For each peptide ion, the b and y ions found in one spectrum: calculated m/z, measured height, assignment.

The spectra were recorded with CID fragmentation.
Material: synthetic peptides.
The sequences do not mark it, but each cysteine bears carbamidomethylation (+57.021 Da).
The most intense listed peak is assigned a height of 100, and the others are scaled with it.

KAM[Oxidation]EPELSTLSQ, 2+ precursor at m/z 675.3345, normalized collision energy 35
234.108  32 y2
347.175  9 b3
448.240  10 y4
476.217  17 b4
502.242  2 b9++
535.272  21 y5
558.784  11 b10++
602.300  26 b11++
648.356  15 y6
702.313  10 b6
777.399  1 y7
815.397  38 b7
874.452  23 y8
902.429  22 b8
1003.477  24 b9
1116.561  100 b10
1150.530  1 y10
1203.593  47 b11

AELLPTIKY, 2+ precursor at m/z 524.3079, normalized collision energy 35
182.081  7 y1
201.087  20 b2
310.176  13 y2
311.184  4 y5++
314.171  41 b3
423.260  1 y3
424.268  7 y7++
427.255  43 b4
433.771  4 b8++
488.789  2 y8++
621.361  100 y5
625.356  2 b6
734.445  29 y6
738.440  17 b7
847.529  40 y7
866.535  11 b8

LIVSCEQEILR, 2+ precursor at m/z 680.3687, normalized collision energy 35
227.175  25 b2
288.203  15 y2
326.244  17 b3
401.287  13 y3
413.276  5 b4
474.234  10 y7++
517.750  4 y8++
530.330  14 y4
567.285  93 y9++
573.307  5 b5
623.827  6 y10++
658.388  14 y5
702.349  4 b6
787.431  20 y6
830.408  8 b7
947.461  24 y7
959.450  10 b8
1034.494  100 y8
1072.534  11 b9
1133.562  66 y9
1185.618  12 b10

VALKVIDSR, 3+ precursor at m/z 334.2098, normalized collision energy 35
171.113  12 b2
245.635  1 y4++
262.151  13 y2
312.726  2 b6++
359.216  3 y6++
370.239  2 b7++
377.178  6 y3
415.758  100 y7++
451.277  80 y8++
490.262  2 y4
589.330  6 y5

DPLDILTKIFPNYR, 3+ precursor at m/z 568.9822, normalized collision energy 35
213.087  3 b2
275.143  15 y4++
326.171  10 b3
338.182  2 y2
348.677  15 y5++
441.198  14 b4
448.758  16 b8++
452.225  4 y3
469.266  6 y7++
505.300  18 b9++
519.790  16 y8++
549.278  100 y4
554.282  12 b5
576.332  12 y9++
578.834  10 b10++
632.874  34 y10++
667.366  9 b6
684.382  1 b12++
690.388  70 y11++
696.346  48 y5
746.930  43 y12++
768.414  12 b7
809.430  13 y6
896.509  23 b8
1009.593  21 b9
1156.661  4 b10

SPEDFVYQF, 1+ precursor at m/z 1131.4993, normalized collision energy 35
429.162  10 b4
457.208  4 y3
556.277  1 y4
576.230  20 b5
675.298  89 b6
703.345  6 y5
818.372  2 y6
838.362  66 b7
947.415  4 y7
966.420  100 b8
1044.467  2 y8

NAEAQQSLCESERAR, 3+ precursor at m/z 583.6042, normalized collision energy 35
186.087  5 b2
315.130  7 b3
374.191  2 y6++
386.167  4 b4
402.257  4 y3
454.206  7 y7++
510.748  4 y8++
514.226  2 b5
554.264  12 y9++
618.332  15 y5
642.284  1 b6
682.323  15 y11++
717.841  73 y12++
747.374  5 y6
782.363  100 y13++
817.881  5 y14++
1020.489  1 y8

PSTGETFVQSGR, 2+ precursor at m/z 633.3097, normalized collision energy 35
185.092  3 b2
232.140  4 y2
286.140  4 b3
319.172  19 y3
343.161  4 b4
447.231  44 y4
462.233  3 y8++
472.204  25 b5
541.267  71 y10++
546.299  54 y5
573.251  11 b6
584.783  11 y11++
693.368  57 y6
720.320  17 b7
794.416  100 y7
819.388  11 b8
923.458  22 y8
947.447  10 b9
980.480  46 y9
1034.479  3 b10
1081.527  56 y10
1091.500  8 b11
1168.559  26 y11

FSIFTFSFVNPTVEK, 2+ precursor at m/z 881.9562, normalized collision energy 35
276.155  14 y2
375.224  2 y3
467.256  6 y8++
495.260  6 b4
573.324  38 y5
584.306  3 y10++
596.308  16 b5
634.830  6 y11++
687.367  69 y6
708.364  20 y12++
743.376  8 b6
764.906  9 y13++
786.436  88 y7
830.408  17 b7
933.504  89 y8
977.477  16 b8
1020.536  100 y9
1076.545  17 b9
1167.604  86 y10
1190.588  20 b10
1268.652  64 y11
1415.721  36 y12
1487.757  19 b13
1528.805  6 y13
1615.837  3 y14
1616.800  6 b14

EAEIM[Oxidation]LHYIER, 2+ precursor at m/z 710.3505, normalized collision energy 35
304.162  31 y2
330.130  19 b3
417.246  31 y3
489.247  19 y7++
545.789  62 y8++
580.309  94 y4
590.249  12 b5
610.311  44 y9++
645.829  38 y10++
717.368  88 y5
830.452  75 y6
840.392  31 b7
977.487  100 y7
1003.455  19 b8
1090.571  19 y8
1116.539  12 b9
1245.582  19 b10

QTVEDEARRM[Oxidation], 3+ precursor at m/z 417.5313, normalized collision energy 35
230.114  2 b2
275.150  29 y4++
322.154  2 y2
339.671  36 y5++
397.185  66 y6++
461.706  100 y7++
478.255  1 y3
511.240  28 y8++
543.270  2 b9++
561.764  6 y9++
573.251  4 b5